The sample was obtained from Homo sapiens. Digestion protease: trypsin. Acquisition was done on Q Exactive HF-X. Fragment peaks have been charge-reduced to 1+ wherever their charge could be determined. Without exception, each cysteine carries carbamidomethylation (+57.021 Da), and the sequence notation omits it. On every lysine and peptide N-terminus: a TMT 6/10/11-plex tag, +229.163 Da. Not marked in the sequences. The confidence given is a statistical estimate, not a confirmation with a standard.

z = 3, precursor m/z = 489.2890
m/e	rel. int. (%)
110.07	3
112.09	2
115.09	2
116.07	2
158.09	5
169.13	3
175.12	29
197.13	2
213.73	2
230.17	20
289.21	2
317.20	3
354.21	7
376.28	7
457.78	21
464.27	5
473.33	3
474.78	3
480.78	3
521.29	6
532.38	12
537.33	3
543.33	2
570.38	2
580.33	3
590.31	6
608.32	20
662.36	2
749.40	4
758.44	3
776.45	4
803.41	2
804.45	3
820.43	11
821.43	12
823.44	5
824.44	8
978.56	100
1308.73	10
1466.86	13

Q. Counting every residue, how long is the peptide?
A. Length: 8 residues.

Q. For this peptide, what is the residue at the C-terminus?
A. Arginine [R].

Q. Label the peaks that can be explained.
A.
* 175.12 = y1
* 230.17 = tag ion
* 532.38 = y2
* 464.27 = b2
* 158.09 = y1-NH3
* 317.20 = b1
* 758.44 = y4-NH3
* 112.09 = immonium R-NH3
* 289.21 = a1

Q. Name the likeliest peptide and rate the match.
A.
1. SFINQDKR 98%